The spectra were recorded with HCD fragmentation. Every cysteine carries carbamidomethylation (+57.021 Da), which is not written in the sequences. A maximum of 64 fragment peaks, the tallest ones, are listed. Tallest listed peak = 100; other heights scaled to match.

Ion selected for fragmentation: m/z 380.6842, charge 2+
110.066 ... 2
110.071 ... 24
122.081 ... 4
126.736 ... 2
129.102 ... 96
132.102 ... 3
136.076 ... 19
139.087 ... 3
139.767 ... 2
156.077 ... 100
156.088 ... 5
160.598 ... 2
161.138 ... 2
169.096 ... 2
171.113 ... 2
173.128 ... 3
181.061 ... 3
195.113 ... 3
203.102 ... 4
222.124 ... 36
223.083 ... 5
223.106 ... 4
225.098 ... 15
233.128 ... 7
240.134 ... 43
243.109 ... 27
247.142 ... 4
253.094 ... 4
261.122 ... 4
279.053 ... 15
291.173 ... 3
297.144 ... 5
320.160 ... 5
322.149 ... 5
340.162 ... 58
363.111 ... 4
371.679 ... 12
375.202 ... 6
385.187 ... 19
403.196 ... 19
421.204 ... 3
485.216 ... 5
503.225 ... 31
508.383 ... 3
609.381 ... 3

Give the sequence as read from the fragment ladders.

The 2+ precursor at m/z 380.6842 corresponds to a neutral mass of 759.354 Da.

From a start of water plus a proton (19.018), the y ions read from the C-terminal end:
y1 156.077: +137.059 = H
y2 243.109: +87.032 = S
y3 340.162: +97.053 = P
y4 503.225: +163.063 = Y
What remains between the final y ion and the whole peptide (MH+)? 257.14 = a gap consistent with A + W, or E + K, or R + T

Putting the steps together: [257.14]YPSH. This is not a full sequence.

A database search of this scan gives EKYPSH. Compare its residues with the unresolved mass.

EK accounts for the 257.14 gap (calc. 257.138).
Total: 759.355 Da calculated, 759.354 Da from the precursor.

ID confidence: 95%
Assigned peaks:
156.077 → y1
340.162 → y3
240.134 → b2-H2O
503.225 → y4
243.109 → y2
110.071 → H immonium
403.196 → b3-H2O
136.076 → Y immonium
225.098 → y2-H2O
371.679 → precursor-H2O++
233.128 → internal YP-CO
322.149 → y3-H2O
485.216 → y4-H2O
261.122 → internal YP
421.204 → b3